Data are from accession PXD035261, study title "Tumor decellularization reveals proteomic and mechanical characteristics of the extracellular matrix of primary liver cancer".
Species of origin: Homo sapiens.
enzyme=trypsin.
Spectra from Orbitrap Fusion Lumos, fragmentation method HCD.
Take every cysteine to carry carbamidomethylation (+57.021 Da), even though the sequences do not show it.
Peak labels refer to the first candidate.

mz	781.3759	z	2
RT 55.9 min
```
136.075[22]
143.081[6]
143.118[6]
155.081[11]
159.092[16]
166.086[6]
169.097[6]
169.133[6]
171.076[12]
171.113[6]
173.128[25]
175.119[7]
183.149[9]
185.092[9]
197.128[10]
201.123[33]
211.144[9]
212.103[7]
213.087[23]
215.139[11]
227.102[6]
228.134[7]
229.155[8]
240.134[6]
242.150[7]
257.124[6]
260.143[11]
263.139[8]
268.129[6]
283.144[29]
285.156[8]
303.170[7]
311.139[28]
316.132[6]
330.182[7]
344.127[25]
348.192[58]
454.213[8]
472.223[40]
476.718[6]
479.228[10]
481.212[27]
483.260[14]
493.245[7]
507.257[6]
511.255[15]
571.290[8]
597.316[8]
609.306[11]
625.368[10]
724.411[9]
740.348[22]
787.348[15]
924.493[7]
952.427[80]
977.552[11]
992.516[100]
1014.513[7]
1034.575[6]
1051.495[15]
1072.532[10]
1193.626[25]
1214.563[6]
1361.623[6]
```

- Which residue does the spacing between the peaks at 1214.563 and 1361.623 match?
  The observed gap, 147.060, agrees with the residue mass of phenylalanine (F), 147.068.

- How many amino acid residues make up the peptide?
  Number of residues: 13.

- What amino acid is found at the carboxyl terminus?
  Phenylalanine [F].

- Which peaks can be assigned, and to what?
  y8+ = 952.427, b3+ = 348.192, int(PDMK) = 472.223, b2+ = 201.123, y4+ = 481.212, a2+ = 173.128, int(PDM) = 344.127, immonium Y = 136.075, y6+ = 740.348, b4+ = 511.255, y9+ = 1051.495, a4+ = 483.260, y5+ = 609.306, b3-H2O+ = 330.182, b4-H2O+ = 493.245, y11+ = 1361.623, y10+ = 1214.563, y1+ = 166.086, int(FYVP) = 507.257, y8++ = 476.718, int(PSM) = 316.132

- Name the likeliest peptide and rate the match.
  SIFYVPDMKPSMF
Confidence: very high, 99%
Other contenders: none close